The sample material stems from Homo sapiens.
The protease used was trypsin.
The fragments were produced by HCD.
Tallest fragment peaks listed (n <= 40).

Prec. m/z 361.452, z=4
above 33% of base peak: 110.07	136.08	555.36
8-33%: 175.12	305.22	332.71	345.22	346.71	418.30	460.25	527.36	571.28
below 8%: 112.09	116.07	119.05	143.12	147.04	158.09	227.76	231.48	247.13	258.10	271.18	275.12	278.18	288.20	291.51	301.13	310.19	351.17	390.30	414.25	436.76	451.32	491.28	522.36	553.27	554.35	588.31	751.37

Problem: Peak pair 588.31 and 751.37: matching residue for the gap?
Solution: That is a gap of 163.06, so it matches tyrosine (Y) (residue mass 163.06).

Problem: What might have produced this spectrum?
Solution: [TMTpro]-LHHYQDGIR
Confidence: 0.99

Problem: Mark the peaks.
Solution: 110.07 is imm H, 112.09 is imm R-NH3, 136.08 is imm Y, 158.09 is y1-NH3, 175.12 is y1, 231.48 is b3(3+), 247.13 is int(HH-CO), 271.18 is y2-NH3, 275.12 is int(HH), 278.18 is b2(2+), 288.20 is y2, 301.13 is int(HY), 305.22 is whole tag, 345.22 is y3, 346.71 is b3(2+), 390.30 is a1, 418.30 is b1, 460.25 is y4, 527.36 is a2, 555.36 is b2, 571.28 is y5-NH3, 588.31 is y5, 751.37 is y6

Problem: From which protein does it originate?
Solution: Probable E3 ubiquitin-protein ligase HERC1 (HERC1, Q15751), residues 1703 to 1711.

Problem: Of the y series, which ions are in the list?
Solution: y1, y2, y3, y4, y5 and y6.

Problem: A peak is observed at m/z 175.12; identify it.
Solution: m/z 175.12 is identified as y1, representing the last residue (R), charge 1+.